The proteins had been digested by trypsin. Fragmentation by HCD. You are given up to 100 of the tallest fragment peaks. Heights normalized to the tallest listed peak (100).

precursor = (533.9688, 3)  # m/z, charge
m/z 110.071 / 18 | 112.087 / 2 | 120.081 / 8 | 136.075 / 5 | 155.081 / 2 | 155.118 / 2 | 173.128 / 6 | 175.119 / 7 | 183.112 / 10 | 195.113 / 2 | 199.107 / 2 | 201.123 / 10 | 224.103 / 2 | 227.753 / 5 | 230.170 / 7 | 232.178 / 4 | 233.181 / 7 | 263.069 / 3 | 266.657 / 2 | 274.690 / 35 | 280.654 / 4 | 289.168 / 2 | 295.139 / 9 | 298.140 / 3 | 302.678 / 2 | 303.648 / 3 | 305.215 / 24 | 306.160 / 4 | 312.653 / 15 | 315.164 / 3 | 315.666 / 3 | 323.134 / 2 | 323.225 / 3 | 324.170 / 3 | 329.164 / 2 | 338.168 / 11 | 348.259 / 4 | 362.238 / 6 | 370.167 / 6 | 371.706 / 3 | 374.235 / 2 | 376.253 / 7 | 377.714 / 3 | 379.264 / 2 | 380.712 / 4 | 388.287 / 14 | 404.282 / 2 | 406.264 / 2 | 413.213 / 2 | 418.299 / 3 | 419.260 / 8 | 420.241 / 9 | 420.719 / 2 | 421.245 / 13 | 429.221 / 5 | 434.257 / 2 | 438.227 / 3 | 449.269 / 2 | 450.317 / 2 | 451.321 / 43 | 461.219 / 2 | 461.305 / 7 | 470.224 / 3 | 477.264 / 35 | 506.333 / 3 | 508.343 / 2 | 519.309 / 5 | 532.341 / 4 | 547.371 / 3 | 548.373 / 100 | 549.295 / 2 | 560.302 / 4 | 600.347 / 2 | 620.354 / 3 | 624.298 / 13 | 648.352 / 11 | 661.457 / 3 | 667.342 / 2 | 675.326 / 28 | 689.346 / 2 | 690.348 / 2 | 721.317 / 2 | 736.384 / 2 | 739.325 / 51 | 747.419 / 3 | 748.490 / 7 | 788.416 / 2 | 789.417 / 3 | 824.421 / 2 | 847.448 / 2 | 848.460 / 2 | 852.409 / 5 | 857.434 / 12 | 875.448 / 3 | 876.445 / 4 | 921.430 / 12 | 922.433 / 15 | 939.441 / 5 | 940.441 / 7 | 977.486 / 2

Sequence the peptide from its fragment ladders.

The neutral mass of the precursor (m/z 533.9688, 3+) is 1598.885 Da.

y series, read from the C-terminus, starting from water plus a proton (19.018):
y1 451.321: +432.303 = K(+304.21)
y2 548.373: +97.052 = P
y3 661.457: +113.084 = L/I
y4 748.490: +87.033 = S
From the last y ion to the whole peptide (MH+): 851.40 = residues not identified by this step

From a start of one proton (1.007), the b ions read from the N-terminal end:
b1 362.238: +361.231 = G with the terminal +304.21
b2 477.264: +115.026 = D
b3 624.298: +147.034 = M(+15.99)
b4 739.325: +115.027 = D
b5 852.409: +113.084 = L/I
b6 939.441: +87.032 = S
From the last b ion to the whole peptide (MH+ - H2O): 642.44 = residues not identified by this step

It matches (+304.21)-GDM(+15.99)DISLPK(+304.21), which is 1598.883 Da by calculation. Note that the steps do not separate L from I.

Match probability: 0.99
Annotation: 548.373 = y2, 739.325 = b4, 451.321 = y1, 274.690 = y2++, 477.264 = b2, 675.326 = b4-CH4SO, 305.215 = intact tag, 624.298 = b3, 921.430 = b6-H2O, 183.112 = int(IS-H2O), 201.123 = int(IS), 748.490 = y4, 173.128 = int(IS-CO), 362.238 = b1, 939.441 = b6, 852.409 = b5, 560.302 = b3-CH4SO, 875.448 = b6-CH4SO, 661.457 = y3, 263.069 = int(DM(+15.99)), 449.269 = a2, 788.416 = b5-CH4SO, 721.317 = b4-H2O